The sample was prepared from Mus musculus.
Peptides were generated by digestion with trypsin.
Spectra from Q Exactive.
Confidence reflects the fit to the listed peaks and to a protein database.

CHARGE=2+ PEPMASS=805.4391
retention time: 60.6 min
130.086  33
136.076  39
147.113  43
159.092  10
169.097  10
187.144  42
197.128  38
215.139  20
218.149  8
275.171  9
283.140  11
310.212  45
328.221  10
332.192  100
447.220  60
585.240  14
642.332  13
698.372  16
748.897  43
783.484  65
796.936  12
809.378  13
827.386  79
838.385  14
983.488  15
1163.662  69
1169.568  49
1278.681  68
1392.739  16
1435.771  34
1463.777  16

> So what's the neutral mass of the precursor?
Using (m/z − 1.00728) × 2, the mass is 1608.864 Da.

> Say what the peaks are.
147.113 y1
218.149 y2
275.171 y3
332.192 y4
447.220 y5
827.386 y9
983.488 y10
1169.568 y11
698.372 y13^2
748.897 y14^2
215.139 b2
328.221 b3
783.484 b6
1163.662 b10
1278.681 b11
1392.739 b13
1463.777 b14
130.086 y1-NH3
809.378 y9-H2O
197.128 b2-H2O
310.212 b3-H2O
187.144 a2
1435.771 a14
169.097 int PA
159.092 immonium W

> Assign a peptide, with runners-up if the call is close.
ITLLWRPPADDGGAK
ID confidence: 99%

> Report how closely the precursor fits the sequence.
The theoretical value, m/z 805.4385, yields a relative error of +0.8 ppm.

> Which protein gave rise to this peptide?
Titin (Ttn, A2ASS6), residues 28772 to 28786.

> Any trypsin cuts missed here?
The peptide contains none.

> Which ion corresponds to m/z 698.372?
The peak at m/z 698.372 is assigned to y13^2, which represents the last 13 residues (LLWRPPADDGGAK), charge 2+.